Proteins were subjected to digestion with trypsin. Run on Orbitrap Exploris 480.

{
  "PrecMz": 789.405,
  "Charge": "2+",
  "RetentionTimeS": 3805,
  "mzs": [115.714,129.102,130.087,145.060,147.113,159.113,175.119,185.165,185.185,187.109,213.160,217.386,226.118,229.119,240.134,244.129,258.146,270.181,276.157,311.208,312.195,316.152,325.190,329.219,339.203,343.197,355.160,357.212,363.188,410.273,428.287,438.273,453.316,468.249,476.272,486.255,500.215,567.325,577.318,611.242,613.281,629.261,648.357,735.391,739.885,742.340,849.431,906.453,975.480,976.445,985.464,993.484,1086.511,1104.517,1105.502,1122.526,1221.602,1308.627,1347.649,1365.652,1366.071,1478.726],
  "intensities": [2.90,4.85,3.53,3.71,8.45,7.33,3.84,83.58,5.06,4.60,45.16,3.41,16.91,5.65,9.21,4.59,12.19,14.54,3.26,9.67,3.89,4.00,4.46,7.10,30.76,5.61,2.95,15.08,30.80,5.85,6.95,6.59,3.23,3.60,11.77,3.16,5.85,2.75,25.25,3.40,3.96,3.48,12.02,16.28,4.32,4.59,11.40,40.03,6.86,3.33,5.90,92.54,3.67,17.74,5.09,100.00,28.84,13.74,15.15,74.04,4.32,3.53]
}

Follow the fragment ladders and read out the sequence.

The precursor at m/z 789.405 with charge 2+ has a neutral mass of 1576.795 Da.

y series from the C-terminal end, starting value H2O + H+ (19.018):
y1 147.113: +128.095 = K
y2 276.157: +129.044 = E
y3 363.188: +87.031 = S
y4 476.272: +113.084 = L/I
y5 577.318: +101.046 = T
y6 648.357: +71.039 = A
y7 735.391: +87.034 = S
y8 849.431: +114.040 = N
y9 906.453: +57.022 = G
y10 993.484: +87.031 = S
y11 1122.526: +129.042 = E
y12 1221.602: +99.076 = V
y13 1308.627: +87.025 = S
y14 1365.652: +57.025 = G
y15 1478.726: +113.074 = L/I
Remaining mass between the last y ion and MH+: 99.08 = V

b series read N-terminus first; origin at a proton (1.007):
b2 213.160: +212.153 = a gap that could be L/I + V
b3 270.181: +57.021 = G
b4 357.212: +87.031 = S

VLGSVESGNSATISEK matches; calculated mass 1576.794 Da. Caveat: nothing in these steps tells L from I.

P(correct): 99%
Labelled peaks:
mz,ion
1122.526,y(11)
993.484,y(10)
185.165,a(2)
1365.652,y(14)
213.160,b(2)
906.453,y(9)
363.188,y(3)
339.203,b(4)-H2O
1221.602,y(12)
577.318,y(5)
1104.517,y(11)-H2O
226.118,internal GSV-H2O
735.391,y(7)
1347.649,y(14)-H2O
357.212,b(4)
270.181,b(3)
1308.627,y(13)
258.146,y(2)-H2O
648.357,y(6)
476.272,y(4)
849.431,y(8)
147.113,y(1)
159.113,internal SV-CO
329.219,a(4)
975.480,y(10)-H2O
438.273,b(5)-H2O
229.119,internal VE
1105.502,y(11)-NH3
129.102,y(1)-H2O
187.109,internal SV
244.129,internal GSV
316.152,internal SVE
145.060,internal GS
130.087,y(1)-NH3
1478.726,y(15)
276.157,y(2)